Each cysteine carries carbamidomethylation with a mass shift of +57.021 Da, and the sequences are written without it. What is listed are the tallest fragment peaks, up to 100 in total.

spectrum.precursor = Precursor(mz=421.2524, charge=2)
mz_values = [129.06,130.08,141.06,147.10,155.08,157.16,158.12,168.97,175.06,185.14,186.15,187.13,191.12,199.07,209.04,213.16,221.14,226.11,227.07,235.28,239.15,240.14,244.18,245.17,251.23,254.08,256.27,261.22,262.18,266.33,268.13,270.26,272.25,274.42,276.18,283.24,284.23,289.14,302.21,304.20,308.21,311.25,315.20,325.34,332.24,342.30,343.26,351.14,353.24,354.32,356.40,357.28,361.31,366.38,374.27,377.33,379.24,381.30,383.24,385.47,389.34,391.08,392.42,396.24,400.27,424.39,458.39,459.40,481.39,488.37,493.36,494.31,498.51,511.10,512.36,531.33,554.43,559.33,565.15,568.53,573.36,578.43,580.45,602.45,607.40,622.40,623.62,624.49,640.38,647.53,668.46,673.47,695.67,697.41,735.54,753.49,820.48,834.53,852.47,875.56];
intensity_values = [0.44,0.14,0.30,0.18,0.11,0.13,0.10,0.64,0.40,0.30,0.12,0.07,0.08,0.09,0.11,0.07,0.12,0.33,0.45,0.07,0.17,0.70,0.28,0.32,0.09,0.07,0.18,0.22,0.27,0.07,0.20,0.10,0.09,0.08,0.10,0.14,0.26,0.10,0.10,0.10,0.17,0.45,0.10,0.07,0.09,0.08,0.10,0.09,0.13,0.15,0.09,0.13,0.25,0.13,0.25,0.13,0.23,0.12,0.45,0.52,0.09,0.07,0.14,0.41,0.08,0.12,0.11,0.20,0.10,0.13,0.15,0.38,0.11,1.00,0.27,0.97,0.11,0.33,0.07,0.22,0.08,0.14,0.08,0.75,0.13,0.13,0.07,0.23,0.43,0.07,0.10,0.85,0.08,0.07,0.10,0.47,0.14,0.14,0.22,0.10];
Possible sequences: {"APAALGVSR": "near certain, 99%"}
Elemental formula: C36H64N12O11 | Explained intensity: 29% | Bonds covered: 7 of 8 | Measured neutral mass: 840.490 Da
Ion assignments:
531.33: y5
673.47: y7
602.45: y6
240.14: b3
168.97: b2
311.25: b4
175.06: y1
141.06: a2
262.18: y2
361.31: y3
157.16: y1-H2O
424.39: b5
481.39: b6
580.45: b7
400.27: y4-H2O
266.33: y5(2+)

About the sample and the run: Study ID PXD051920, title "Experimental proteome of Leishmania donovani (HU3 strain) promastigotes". Sample species: Leishmania donovani. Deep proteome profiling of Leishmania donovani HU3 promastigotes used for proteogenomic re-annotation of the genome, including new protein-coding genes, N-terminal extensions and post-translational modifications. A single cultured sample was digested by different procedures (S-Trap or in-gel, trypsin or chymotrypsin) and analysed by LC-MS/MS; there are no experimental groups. Conditions of this sample: strain: HU3; material: promastigote cells; time: mid-logarithmic growth phase; medium: RPMI with 10% fetal bovine serum and hemin. The proteins had been digested by trypsin. The instrument in this experiment was LTQ Orbitrap Velos. Fragment m/z values are accurate only to about 0.5.